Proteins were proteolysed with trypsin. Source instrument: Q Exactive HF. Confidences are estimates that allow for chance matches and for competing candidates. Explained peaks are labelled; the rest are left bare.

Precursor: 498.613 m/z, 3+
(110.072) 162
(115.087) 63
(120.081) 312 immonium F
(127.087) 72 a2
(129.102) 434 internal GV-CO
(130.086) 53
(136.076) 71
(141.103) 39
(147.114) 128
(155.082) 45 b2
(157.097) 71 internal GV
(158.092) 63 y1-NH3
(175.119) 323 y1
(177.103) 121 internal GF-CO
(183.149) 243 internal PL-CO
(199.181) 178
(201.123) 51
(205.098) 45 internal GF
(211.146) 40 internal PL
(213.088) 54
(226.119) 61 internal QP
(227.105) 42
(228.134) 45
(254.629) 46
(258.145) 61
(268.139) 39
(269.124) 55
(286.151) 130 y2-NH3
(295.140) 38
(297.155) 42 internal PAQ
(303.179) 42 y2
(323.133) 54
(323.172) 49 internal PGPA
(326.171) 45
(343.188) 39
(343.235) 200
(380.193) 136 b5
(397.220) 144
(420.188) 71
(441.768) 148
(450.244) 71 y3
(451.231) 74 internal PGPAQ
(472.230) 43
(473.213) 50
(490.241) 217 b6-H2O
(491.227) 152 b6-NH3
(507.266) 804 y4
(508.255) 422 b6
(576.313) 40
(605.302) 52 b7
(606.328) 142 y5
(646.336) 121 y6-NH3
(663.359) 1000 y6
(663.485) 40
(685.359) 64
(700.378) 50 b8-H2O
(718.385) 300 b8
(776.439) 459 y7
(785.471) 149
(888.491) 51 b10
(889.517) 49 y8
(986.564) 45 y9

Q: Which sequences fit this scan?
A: GPGPAQPLLGVGFQR (confidence 99%)

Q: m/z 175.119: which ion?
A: The ion y1 gives the peak at m/z 175.119; it corresponds to the last residue (R), charge 1+.

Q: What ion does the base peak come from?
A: The ion y6 gives the peak at m/z 663.359; it corresponds to the last 6 residues (GVGFQR), charge 1+.

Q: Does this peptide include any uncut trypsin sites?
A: The peptide contains none.